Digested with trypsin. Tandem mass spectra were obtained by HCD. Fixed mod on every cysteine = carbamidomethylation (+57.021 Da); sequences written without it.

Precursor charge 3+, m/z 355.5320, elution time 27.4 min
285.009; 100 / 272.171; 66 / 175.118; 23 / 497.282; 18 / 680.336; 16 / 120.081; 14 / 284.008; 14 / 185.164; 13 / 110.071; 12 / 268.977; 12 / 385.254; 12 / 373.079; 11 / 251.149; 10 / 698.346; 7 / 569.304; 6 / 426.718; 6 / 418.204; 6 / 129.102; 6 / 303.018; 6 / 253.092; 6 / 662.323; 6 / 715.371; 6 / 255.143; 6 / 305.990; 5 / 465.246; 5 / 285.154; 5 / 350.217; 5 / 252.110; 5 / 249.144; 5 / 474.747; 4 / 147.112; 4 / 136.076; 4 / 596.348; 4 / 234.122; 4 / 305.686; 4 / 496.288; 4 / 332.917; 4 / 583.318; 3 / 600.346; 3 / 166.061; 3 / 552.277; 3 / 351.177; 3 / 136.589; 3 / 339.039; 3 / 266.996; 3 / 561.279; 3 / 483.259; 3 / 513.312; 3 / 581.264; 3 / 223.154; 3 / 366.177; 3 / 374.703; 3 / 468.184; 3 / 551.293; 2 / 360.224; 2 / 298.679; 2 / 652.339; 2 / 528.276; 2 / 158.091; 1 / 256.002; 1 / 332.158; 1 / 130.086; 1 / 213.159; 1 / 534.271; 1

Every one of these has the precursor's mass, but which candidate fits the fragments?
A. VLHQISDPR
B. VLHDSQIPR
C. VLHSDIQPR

B
A count of matched b and y ions gives 8 for A, 14 for B and 10 for C.

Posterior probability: 99%
Assignments: 272.17 = y2, 175.12 = y1, 680.34 = b6, 185.16 = a2, 110.07 = Imm-H, 385.25 = y3, 251.15 = int(LH), 698.35 = y6-NH3, 426.72 = y7 2+, 418.20 = y7-NH3 2+, 253.09 = int(HD), 662.32 = b6-H2O, 715.37 = y6, 255.14 = y2-NH3, 465.25 = b4, 350.22 = b3, 474.75 = y8-NH3 2+, 496.29 = y4-NH3, 583.32 = y5-NH3, 600.35 = y5, 552.28 = b5, 136.59 = y2 2+, 483.26 = y8 2+, 513.31 = y4, 223.15 = int(LH-CO), 366.18 = int(LHD), 468.18 = int(HDSQ), 652.34 = a6, 158.09 = y1-NH3, 332.16 = b6-NH3 2+, 213.16 = b2